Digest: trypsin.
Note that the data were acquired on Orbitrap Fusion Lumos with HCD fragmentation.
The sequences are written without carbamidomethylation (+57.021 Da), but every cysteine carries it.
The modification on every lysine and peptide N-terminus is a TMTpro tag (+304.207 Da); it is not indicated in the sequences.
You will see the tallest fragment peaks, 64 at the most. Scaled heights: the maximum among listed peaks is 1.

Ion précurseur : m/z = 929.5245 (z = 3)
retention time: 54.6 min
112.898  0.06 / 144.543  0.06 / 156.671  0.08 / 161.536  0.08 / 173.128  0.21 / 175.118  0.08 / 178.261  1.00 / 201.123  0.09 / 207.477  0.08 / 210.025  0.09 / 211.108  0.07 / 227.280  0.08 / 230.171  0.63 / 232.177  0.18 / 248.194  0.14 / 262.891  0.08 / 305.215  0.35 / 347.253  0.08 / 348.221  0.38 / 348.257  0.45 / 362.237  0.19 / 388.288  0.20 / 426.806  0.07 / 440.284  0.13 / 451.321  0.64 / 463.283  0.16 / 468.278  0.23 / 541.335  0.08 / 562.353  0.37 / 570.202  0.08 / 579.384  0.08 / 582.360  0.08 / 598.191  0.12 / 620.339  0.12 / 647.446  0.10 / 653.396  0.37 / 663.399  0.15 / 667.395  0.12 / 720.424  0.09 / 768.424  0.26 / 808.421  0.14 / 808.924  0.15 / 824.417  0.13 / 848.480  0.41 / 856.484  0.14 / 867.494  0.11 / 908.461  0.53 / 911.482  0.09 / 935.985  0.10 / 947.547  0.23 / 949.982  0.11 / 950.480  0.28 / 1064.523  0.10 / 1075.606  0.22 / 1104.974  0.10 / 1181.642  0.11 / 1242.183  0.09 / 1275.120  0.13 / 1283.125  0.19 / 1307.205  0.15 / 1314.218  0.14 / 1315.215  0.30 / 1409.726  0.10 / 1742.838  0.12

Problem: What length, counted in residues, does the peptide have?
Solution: Number of residues: 18.

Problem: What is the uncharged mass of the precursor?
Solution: That works out to 2785.552 Da: (m/z − 1.00728) × 3.

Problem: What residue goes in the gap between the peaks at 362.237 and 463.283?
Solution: They sit 101.046 apart, and that matches threonine (T) (residue mass 101.048).

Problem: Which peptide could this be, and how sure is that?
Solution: GTVTGQVQGPEEKVDAMK
Confidence in the match: confident
Alternatives: n/a

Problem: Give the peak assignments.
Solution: 305.22 is whole tag, 362.24 is b1, 451.32 is y1, 463.28 is b2, 562.35 is b3, 582.36 is y2, 653.40 is y3, 663.40 is b4, 720.42 is b5, 768.42 is y4, 848.48 is b6, 856.48 is y10++, 867.49 is y5, 947.55 is b7, 1075.61 is b8